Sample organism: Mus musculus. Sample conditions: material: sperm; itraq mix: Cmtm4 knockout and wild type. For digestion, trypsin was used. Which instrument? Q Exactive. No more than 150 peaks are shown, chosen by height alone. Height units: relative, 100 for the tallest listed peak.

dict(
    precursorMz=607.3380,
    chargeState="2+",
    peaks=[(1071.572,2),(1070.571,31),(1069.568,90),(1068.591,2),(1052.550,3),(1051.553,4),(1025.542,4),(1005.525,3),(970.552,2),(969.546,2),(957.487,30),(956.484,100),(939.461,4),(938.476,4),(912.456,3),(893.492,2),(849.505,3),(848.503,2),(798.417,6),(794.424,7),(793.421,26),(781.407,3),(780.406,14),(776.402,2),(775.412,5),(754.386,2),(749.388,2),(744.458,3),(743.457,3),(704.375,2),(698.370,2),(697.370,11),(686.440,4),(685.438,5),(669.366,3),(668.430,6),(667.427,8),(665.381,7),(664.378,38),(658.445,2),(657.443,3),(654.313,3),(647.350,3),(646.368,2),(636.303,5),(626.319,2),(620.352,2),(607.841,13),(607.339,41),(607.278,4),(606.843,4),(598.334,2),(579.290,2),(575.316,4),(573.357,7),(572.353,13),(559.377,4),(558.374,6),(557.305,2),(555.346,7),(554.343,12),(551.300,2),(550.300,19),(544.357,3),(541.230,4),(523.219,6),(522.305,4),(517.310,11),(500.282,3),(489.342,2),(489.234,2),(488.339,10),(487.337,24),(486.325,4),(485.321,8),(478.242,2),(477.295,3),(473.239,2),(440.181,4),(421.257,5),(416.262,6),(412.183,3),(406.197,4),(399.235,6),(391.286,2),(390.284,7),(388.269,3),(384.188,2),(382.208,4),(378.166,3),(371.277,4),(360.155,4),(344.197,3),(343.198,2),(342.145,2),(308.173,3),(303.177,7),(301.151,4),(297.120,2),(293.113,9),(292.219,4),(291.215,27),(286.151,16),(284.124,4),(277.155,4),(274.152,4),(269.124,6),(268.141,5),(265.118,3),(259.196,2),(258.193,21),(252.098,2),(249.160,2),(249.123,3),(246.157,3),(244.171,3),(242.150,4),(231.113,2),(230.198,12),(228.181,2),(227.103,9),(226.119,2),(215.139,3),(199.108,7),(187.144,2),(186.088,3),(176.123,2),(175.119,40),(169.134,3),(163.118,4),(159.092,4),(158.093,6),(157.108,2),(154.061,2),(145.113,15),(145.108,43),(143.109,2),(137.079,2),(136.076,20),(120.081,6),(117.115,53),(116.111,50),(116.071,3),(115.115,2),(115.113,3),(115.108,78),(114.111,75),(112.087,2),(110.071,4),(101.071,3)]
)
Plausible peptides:
- (itraq4)-IYEFTLQR 0.99
Mods: an iTRAQ 4-plex tag on the N-terminus
Elemental formula: C54[13C]3H88N13[15N]O15
Calculated monoisotopic mass: 1212.6625 Da
Precursor mass error: -0.8 ppm
Explained intensity: 64%
Cleavages seen: 7 of 7
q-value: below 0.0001
From protein: Unconventional myosin-Ib (Myo1b, P46735)
Location: 840-847
Order not fixed by the main ion series: none
Peak labels:
101.071  imm. Q
112.087  imm. R-NH3
114.111  reporter ion
115.108  reporter ion
115.113  reporter ion
115.115  reporter ion
116.111  reporter ion
117.115  reporter ion
120.081  imm. F
136.076  imm. Y
137.079  imm. Y iso1
145.108  tag ion
157.108  y1-H2O
158.093  y1-NH3
175.119  y1
176.123  y1 iso1
187.144  int(TL-CO)
215.139  int(TL)
230.198  a1
231.113  int(FT-H2O)
242.150  int(LQ)
249.123  int(FT)
258.193  b1
259.196  b1 iso1
265.118  int(YE-CO)
286.151  y2-NH3
293.113  int(YE)
303.177  y2
343.198  int(TLQ)
360.155  int(EFT-H2O)
378.166  int(EFT)
399.235  y3-NH3
416.262  y3
421.257  b2
440.181  int(YEF)
500.282  y4-NH3
517.310  y4
522.305  a3
541.230  int(YEFT)
550.300  b3
551.300  b3 iso1
598.334  prec-H2O²⁺
607.339  prec²⁺
607.841  prec²⁺ iso1
646.368  y5-H2O
647.350  y5-NH3
664.378  y5
665.381  y5 iso1
697.370  b4
698.370  b4 iso1
775.412  y6-H2O
776.402  y6-NH3
780.406  b5-H2O
781.407  b5-H2O iso1
793.421  y6
794.424  y6 iso1
798.417  b5
893.492  b6-H2O
938.476  y7-H2O
939.461  y7-NH3
956.484  y7
957.487  y7 iso1